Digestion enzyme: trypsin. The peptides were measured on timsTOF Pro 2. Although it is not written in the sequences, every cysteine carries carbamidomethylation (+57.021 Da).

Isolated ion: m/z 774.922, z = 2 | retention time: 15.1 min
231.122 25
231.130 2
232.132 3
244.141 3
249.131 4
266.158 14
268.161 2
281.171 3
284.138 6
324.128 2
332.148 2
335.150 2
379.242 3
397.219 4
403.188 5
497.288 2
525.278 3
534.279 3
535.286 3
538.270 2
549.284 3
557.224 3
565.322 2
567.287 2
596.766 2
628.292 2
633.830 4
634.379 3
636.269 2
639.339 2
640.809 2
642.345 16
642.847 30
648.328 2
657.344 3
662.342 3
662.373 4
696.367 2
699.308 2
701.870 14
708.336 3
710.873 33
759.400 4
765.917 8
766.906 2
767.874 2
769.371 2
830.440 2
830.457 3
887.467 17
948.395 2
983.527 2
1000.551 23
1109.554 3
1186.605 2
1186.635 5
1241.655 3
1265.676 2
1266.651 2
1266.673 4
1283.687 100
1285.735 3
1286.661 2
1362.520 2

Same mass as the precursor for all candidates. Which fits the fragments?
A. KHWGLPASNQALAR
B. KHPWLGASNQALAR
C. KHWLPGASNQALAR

B
Number of matched b and y ions: 6 for A, 11 for B and 9 for C.

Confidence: almost certain
Fragment matches:
249.131,b2-NH3+
266.158,b2+
284.138,internal-PW
397.219,internal-PWL
525.278,internal-PWLGA
534.279,internal-HPWL
549.284,b4+
633.830,y12-NH3++
634.379,a5+
642.345,y12++
662.373,b5+
701.870,y13-H2O++
710.873,y13++
759.400,y7+
765.917,precursor-H2O++
830.440,y8+
887.467,y9+
983.527,y10-NH3+
1000.551,y10+
1186.635,y11+
1265.676,y12-H2O+
1266.651,y12-NH3+
1283.687,y12+
1286.661,b12-NH3+